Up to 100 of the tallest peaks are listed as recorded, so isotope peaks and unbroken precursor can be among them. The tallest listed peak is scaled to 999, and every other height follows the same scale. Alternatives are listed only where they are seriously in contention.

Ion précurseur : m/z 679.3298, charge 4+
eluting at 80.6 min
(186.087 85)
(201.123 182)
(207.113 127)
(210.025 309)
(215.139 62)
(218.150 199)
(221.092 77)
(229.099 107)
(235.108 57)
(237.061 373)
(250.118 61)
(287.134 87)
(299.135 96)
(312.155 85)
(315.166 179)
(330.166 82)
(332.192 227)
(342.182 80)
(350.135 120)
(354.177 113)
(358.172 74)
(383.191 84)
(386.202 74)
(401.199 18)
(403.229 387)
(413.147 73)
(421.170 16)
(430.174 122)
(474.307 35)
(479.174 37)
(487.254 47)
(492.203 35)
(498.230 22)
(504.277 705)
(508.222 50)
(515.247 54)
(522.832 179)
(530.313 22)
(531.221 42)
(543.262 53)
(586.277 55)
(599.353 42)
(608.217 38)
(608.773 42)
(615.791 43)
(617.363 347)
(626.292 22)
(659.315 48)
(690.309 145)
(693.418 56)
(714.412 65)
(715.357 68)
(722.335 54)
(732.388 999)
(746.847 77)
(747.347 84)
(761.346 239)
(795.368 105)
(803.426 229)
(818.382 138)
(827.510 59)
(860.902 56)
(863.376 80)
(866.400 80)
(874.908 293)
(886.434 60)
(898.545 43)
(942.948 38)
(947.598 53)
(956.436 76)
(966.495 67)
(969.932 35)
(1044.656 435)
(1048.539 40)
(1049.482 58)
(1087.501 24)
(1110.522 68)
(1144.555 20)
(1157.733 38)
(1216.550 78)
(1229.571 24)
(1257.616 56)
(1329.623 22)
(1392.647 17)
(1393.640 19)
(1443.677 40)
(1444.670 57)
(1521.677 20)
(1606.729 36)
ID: AAYGEEELKHTYEINYADLTANAK, 99%
Modified residues: none
Chemical formula: C120H180N30O42
Measured neutral mass: 2713.290 Da
Residues the ladder does not order: A1-E5, E6-L8, K9-T11, I14-N15, A23-K24
Interpreted peaks: internal AN 186.087; y2-NH3+ 201.123; internal AY-CO 207.113; internal LT 215.139; y2+ 218.150; internal YG 221.092; internal AY 235.108; internal TAN 287.134; internal DLT-H2O 312.155; y3-NH3+ 315.166; internal DLT 330.166; y3+ 332.192; internal YGE 350.135; internal TANA 358.172; y4-NH3+ 386.202; internal ADLT 401.199; y4+ 403.229; internal AYGE 421.170; internal YGEE 479.174; y5-NH3+ 487.254; b5+ 492.203; y5+ 504.277; internal HTYE 531.221; y6-H2O+ 599.353; y6+ 617.363; y7-NH3+ 715.357; y7+ 732.388; b13++ 761.346; y8+ 803.426; b8+ 863.376; b15-NH3++ 866.400; b15++ 874.908; b16++ 956.436; y9+ 966.495; b18++ 1049.482; b10-H2O+ 1110.522; b11+ 1229.571; b12+ 1392.647; b12+ isotope 1393.640; b13+ 1521.677

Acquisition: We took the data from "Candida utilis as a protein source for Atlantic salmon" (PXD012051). Sample source (organism): Salmo salar. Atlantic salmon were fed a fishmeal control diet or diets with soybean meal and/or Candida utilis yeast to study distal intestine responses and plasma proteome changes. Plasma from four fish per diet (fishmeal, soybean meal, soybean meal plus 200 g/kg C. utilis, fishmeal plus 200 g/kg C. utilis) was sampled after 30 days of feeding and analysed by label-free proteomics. Proteolysis: trypsin. The measurements were made on Q Exactive.